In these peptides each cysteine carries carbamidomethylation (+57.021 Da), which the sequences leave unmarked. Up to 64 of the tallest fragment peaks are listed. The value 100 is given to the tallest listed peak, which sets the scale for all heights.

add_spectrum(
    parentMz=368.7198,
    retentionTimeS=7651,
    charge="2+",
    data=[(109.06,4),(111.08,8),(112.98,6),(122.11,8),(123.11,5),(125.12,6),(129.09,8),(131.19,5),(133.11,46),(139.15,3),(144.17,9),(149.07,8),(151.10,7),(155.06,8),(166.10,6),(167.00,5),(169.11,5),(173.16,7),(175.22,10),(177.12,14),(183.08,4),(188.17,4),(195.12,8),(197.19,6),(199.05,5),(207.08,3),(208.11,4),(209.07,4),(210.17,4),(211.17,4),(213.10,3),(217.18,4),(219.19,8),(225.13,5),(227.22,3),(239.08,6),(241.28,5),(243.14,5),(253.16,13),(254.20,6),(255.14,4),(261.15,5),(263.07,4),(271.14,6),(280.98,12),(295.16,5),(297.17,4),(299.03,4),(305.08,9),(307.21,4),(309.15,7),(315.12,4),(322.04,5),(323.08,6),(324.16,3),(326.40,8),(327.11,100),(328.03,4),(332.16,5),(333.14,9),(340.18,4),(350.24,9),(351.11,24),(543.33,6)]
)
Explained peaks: none made
Proposed sequence: not identified
Neutral mass: 735.425 Da

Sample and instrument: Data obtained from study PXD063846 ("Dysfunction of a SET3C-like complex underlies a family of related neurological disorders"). Species of origin: Mus musculus. Conditions of this sample: material: cells; treatment: bait: wild-type EGFP-ANKRD11. Digest: trypsin. Frag. method: HCD. Fragments were measured at unit resolution, so match them within 0.5 m/z.